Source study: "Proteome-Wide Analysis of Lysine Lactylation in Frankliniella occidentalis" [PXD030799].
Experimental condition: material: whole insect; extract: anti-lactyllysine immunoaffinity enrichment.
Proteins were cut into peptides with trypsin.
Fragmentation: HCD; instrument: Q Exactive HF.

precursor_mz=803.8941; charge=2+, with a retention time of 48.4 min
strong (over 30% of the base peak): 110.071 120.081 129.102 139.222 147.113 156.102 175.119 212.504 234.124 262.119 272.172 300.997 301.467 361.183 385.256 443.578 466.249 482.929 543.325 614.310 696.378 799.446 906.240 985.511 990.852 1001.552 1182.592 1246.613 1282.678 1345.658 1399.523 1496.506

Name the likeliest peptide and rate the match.
NFVNM[+15.9949]WQQGTLPR
Probability correct: 0.99

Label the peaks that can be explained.
y1 175.119
y2 272.172
y3 385.256
y5 543.325
y7 799.446
y8 985.511
y10 1246.613
y11 1345.658
b2 262.119
b3 361.183
a2 234.124
imm(F) 120.081

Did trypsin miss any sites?
None were missed.

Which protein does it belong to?
Sex-specific storage-protein 2-like (LOC127751828, A0A9C6XA67, Frankliniella occidentalis), residues 85 to 97.

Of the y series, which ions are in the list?
y1, y2, y3, y5, y7, y8, y10 and y11.